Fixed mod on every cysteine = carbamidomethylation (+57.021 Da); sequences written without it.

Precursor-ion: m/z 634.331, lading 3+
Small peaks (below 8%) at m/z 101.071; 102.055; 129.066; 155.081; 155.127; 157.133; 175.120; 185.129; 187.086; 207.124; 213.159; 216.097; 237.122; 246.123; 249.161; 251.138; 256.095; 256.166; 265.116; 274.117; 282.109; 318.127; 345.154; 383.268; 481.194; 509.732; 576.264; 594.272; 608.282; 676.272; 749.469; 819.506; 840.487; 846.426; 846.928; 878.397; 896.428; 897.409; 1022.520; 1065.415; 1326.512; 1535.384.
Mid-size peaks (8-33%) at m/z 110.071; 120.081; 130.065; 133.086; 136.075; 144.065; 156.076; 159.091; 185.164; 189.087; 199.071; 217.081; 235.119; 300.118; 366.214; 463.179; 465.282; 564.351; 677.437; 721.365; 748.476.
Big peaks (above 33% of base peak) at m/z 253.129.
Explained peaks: {"101.07": "imm. Q", "110.07": "imm. H", "136.08": "imm. Y", "156.08": "y1", "157.13": "internal AL-CO", "159.09": "imm. W", "185.13": "internal AL", "185.16": "internal LV-CO", "189.09": "a2", "199.07": "b2-H2O", "213.16": "internal LV", "216.10": "internal SQ", "217.08": "b2", "235.12": "y2-H2O", "237.12": "internal TY-CO", "246.12": "internal SW-CO", "253.13": "y2", "256.17": "internal AAL", "265.12": "internal TY", "274.12": "internal SW", "300.12": "b3-H2O", "318.13": "b3", "345.15": "internal SWA", "366.21": "y3", "463.18": "b4-H2O", "465.28": "y4", "481.19": "b4", "564.35": "y5", "576.26": "b5-H2O", "594.27": "b5", "677.44": "y6", "748.48": "y7", "819.51": "y8", "878.40": "b8-H2O"}
Hits:
#1 DTTYLSQSWAALVVLPH: 99%
Modified residues: none
Elemental formula: C88H133N21O26
Calculated mass: 1899.9731 Da
Explained intensity: 78%
Bond coverage: 12 of 16
Observed mass: 1899.971 Da

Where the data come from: The origin of the sample is Homo sapiens. Sample details: material: FFPE prostate tissue; method: super-SILAC spike-in, SAX fractionation, Q Exactive. Fragmentation: HCD.